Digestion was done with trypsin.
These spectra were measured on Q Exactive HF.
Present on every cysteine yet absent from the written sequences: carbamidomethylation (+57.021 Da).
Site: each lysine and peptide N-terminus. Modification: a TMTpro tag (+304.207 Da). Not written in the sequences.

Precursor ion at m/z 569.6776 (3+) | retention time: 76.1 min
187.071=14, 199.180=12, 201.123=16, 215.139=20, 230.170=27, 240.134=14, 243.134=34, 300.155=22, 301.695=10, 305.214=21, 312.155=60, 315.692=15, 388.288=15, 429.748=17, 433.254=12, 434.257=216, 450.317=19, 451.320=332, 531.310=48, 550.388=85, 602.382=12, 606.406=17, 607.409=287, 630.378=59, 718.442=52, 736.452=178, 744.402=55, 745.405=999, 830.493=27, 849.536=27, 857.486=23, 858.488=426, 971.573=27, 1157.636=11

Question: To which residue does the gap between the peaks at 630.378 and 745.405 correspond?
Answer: That is a gap of 115.027, so it matches aspartate (D) (residue mass 115.027).

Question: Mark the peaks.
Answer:
internal EG: 187.071
internal IE-CO: 215.139
internal IE: 243.134
internal IEG: 300.155
cleaved tag: 305.214
internal PVD: 312.155
b1+: 434.257
y1+: 451.320
b2+: 531.310
y2+: 550.388
a3+: 602.382
y3+: 607.409
b3+: 630.378
y4-H2O+: 718.442
y4+: 736.452
b4+: 745.405
a5+: 830.493
y5+: 849.536
b5+: 858.488
b6+: 971.573
b8+: 1157.636

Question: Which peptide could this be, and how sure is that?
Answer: EPVDIIEGVK (firm)

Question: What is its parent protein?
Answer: Succinate--CoA ligase [ADP-forming] subunit beta, mitochondrial (Sucla2, A0A8I6A1U8), residues 208 to 217 (not unique: other genes encoding it, 1).